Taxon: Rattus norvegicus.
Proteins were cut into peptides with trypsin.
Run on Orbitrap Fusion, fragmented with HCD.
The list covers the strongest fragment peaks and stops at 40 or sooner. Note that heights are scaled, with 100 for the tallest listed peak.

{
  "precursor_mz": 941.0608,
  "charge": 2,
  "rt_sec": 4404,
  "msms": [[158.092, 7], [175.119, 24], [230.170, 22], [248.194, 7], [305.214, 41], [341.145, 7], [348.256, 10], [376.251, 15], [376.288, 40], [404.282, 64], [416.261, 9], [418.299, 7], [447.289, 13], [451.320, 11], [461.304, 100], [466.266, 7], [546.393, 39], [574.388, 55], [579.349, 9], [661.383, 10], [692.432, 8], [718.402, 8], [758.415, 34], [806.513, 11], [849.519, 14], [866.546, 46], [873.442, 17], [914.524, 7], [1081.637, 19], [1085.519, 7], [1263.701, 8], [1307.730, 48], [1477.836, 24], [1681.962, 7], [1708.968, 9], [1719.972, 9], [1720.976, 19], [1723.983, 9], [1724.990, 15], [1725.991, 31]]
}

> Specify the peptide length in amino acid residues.
15 amino acid residues.

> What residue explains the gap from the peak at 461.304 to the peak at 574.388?
The gap is 113.084, which matches leucine or isoleucine (L/I), residue mass 113.084.

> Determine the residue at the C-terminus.
Arginine, symbol R.

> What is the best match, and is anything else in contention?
{"[TMTpro]-VGLPENTPPGTLLLR": "99%"}

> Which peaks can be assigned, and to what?
* 175.119 = y1
* 866.546 = y8
* 1081.637 = y10
* 1307.730 = y12
* 1477.836 = y14
* 404.282 = b1
* 461.304 = b2
* 574.388 = b3
* 914.524 = b6
* 158.092 = y1-NH3
* 849.519 = y8-NH3
* 376.288 = a1
* 546.393 = a3
* 341.145 = internal PEN
* 466.266 = internal PPGTL
* 579.349 = internal PPGTLL
* 305.214 = tag ion

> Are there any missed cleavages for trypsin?
Missed cleavages: none.